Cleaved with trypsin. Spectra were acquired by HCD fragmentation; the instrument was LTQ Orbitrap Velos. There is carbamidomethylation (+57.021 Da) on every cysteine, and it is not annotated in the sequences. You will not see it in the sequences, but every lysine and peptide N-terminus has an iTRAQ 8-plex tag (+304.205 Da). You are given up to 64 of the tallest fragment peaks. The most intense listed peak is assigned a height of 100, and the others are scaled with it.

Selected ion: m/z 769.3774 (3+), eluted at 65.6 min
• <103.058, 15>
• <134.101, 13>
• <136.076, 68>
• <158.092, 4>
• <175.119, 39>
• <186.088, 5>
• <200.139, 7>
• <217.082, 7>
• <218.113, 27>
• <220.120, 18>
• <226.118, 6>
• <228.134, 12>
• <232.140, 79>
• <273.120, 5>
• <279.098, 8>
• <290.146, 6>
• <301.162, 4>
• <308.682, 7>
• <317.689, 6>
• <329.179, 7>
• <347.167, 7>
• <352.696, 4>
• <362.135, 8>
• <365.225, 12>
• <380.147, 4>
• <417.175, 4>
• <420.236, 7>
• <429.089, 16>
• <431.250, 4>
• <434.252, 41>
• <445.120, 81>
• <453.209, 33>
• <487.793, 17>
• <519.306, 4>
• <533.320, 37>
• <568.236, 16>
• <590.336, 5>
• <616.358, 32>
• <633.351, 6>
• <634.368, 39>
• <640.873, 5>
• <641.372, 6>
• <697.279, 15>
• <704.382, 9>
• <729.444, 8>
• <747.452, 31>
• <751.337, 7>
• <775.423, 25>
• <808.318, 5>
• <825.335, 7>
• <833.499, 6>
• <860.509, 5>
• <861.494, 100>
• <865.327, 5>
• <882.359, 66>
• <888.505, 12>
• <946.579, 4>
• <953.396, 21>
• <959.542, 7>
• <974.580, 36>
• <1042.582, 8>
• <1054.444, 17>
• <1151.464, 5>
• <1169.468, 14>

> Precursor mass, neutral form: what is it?
It comes to 2305.110 Da, via (m/z − 1.00728) × 3.

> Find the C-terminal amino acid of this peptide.
Arginine, symbol R.

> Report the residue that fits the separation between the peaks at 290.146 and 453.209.
Delta = 163.063; match: tyrosine (Y) (residue mass 163.063).

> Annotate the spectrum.
b(5) 861.494, imm(Y) 136.076, y(7) 882.359, b(1) 434.252, y(1) 175.119, b(3) 634.368, b(2) 533.320, b(6) 974.580, y(3) 453.209, b(3)-H2O 616.358, b(4) 747.452, y(8) 953.396, y(9) 1054.444, y(4) 568.236, y(5) 697.279, y(10) 1169.468, LN internal 228.134, YDT-H2O internal 362.135, b(4)-H2O 729.444, YD internal 279.098, LN-CO internal 200.139, TLN internal 329.179, DT internal 217.082, y(6) 825.335, y(2) 290.146, a(5) 833.499, y(7)-NH3 865.327, y(6)-NH3 808.318, y(10)-H2O 1151.464, GQ internal 186.088, y(2)-NH3 273.120, YDT internal 380.147, y(1)-NH3 158.092, a(6) 946.579

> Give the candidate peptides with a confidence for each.
EVTLNLYDTAGQEDYDR
Confidence: 99%

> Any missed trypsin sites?
None were missed.

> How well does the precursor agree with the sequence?
The calculated m/z is 769.3745, so the error is +3.8 ppm.

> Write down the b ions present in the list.
b1, b2, b3, b4, b5 and b6.